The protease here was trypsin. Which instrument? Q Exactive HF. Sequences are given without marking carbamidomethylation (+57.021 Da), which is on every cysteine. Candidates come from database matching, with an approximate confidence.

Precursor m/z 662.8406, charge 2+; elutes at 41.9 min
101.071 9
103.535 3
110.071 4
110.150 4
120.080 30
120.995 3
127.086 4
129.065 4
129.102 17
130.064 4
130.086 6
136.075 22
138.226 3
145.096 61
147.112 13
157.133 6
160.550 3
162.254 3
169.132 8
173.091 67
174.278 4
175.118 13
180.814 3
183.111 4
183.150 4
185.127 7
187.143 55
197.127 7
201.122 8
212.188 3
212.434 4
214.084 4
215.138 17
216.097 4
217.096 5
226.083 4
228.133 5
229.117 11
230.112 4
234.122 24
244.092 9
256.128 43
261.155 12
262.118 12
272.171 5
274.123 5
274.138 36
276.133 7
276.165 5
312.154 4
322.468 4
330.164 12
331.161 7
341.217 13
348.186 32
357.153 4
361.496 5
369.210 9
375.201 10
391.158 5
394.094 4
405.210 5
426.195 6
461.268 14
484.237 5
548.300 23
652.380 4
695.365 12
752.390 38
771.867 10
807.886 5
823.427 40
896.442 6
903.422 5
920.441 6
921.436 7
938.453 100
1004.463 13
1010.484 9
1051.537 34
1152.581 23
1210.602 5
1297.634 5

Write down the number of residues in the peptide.
It has 13 residues.

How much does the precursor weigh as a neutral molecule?
Subtract 1.00728 from the m/z and multiply the result by 2: 1323.667 Da.

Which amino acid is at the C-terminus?
Lysine [K].

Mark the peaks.
101.071 = int(AG-28), 120.080 = Imm-F, 129.065 = int(AG), 129.102 = y1-18, 130.086 = y1-17, 145.096 = a2, 147.112 = y1, 173.091 = b2, 183.111 = int(SL-18), 187.143 = int(TI-28), 197.127 = int(TI-18), 201.122 = int(SL), 215.138 = int(TI), 229.117 = int(ID), 244.092 = int(DAG), 256.128 = b3-18, 261.155 = y2, 274.138 = b3, 276.133 = int(AGF), 312.154 = int(TID-18), 330.164 = int(TID), 331.161 = y3-17, 348.186 = y3, 369.210 = b4-18, 391.158 = int(DAGF), 405.210 = int(GFSL), 461.268 = y4, 484.237 = b5-18, 548.300 = y5, 695.365 = y6, 752.390 = y7, 823.427 = y8, 920.441 = y9-18, 938.453 = y9, 1051.537 = y10, 1152.581 = y11

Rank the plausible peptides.
1) TATIDAGFSLSNK (confidence 99%)

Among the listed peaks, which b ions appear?
b2 and b3.

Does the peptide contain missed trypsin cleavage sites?
No missed cleavages.

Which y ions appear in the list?
y1, y2, y3, y4, y5, y6, y7, y8, y9, y10 and y11.

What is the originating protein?
Calpain-B-like isoform X1 (LOC116292719, A0A6P8HTG6, Actinia tenebrosa), residues 601 to 613.